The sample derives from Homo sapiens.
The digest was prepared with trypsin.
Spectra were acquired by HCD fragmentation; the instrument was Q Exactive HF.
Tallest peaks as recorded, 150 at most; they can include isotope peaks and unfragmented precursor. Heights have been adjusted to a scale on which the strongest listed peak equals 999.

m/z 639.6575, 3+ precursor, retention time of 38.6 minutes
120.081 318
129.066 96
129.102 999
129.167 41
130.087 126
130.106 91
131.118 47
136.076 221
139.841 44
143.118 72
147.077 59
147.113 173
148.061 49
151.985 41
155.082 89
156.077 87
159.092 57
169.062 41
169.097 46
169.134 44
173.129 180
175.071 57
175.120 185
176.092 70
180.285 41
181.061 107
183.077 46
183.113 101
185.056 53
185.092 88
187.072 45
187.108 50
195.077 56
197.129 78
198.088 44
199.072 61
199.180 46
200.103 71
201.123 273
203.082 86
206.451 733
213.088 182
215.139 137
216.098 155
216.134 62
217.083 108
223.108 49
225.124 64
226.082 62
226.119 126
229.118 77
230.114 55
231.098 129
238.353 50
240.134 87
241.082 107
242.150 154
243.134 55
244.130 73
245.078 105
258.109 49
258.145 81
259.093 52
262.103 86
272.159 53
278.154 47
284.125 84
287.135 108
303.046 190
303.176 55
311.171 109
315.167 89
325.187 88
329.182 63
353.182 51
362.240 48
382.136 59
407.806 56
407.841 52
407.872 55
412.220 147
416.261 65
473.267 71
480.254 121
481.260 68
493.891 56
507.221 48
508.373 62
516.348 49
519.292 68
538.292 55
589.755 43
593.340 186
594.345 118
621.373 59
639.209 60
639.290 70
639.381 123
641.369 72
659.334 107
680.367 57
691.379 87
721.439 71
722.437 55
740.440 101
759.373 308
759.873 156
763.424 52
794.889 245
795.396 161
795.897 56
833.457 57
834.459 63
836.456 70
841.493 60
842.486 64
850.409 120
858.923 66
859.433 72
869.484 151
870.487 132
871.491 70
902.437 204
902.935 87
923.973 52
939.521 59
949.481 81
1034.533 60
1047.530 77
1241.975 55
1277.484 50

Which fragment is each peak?
y1 175.120
y2 303.176
y3 416.261
y7++ 473.267
y10++ 659.334
y12++ 759.373
y13++ 794.889
y14++ 858.923
y15++ 902.437
b2 201.123
b3 329.182
y5-NH3 641.369
y14-NH3++ 850.409
b2-H2O 183.113
b3-H2O 311.171
a2 173.129
internal-SQA 287.135
y12++ isotope 759.873
y13++ isotope 795.396
y13++ 2nd isotope 795.897
y15++ isotope 902.935

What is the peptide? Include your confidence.
LSQAAEQDEMRLELQR
Confidence: 99%
Other possibilities: none

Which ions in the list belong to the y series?
y1, y2, y3, y7, y10, y12, y13, y14 and y15.

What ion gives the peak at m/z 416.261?
The m/z 416.261 peak is y3, meaning the last 3 residues (LQR), charge 1+.

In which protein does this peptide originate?
Somatostatin (SST, P61278), residues 73 to 88.